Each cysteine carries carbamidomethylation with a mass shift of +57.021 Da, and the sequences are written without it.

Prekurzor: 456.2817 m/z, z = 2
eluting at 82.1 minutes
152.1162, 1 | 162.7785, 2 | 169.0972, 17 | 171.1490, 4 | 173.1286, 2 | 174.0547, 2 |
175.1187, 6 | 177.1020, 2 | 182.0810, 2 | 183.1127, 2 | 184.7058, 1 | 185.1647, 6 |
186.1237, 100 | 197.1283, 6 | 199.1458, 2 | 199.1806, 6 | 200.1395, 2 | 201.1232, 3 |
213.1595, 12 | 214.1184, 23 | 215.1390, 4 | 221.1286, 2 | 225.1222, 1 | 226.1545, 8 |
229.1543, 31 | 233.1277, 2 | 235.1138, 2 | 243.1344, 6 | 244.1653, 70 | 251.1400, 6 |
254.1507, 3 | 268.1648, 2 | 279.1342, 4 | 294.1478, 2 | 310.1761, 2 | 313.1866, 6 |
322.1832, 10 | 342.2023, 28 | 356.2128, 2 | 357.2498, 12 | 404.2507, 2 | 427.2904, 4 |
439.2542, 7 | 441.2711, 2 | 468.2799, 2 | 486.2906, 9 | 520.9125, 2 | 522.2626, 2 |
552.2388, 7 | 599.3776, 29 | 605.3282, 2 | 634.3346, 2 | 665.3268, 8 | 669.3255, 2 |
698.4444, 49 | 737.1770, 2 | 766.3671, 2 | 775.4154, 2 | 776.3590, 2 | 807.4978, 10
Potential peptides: {"NVVLEIPK": "99%"}
Elemental formula: C42H74N10O12
Calculated monoisotopic mass: 910.5488 Da
Precursor error: +0.1 ppm
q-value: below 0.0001
Organism: Aquifex aeolicus
Residues whose order the peaks leave open: N1-V2, P7-K8
Assigned peaks:
mz,ion
244.1653,y2
357.2498,y3
486.2906,y4
599.3776,y5
698.4444,y6
214.1184,b2
313.1866,b3
226.1545,y2-H2O
468.2799,y4-H2O
186.1237,a2
171.1490,int(VV-CO)
185.1647,int(VL-CO)
199.1458,int(VV)
213.1595,int(VL)
215.1390,int(LE-CO)
225.1222,int(LE-H2O)
243.1344,int(LE)
342.2023,int(VLE)
441.2711,int(VVLE)

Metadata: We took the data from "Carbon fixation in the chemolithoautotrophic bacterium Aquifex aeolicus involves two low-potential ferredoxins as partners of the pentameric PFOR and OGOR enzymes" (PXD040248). Taxonomy: Aquifex aeolicus. Conditions of this sample: strain: VF5; material: cells; medium: SME mineral medium with thiosulfate under H2/CO2; time: late exponential phase; extract: total protein extract (5% SDS), S-Trap digestion. Proteolytic enzyme: trypsin. Instrument: Q Exactive; fragmentation: HCD.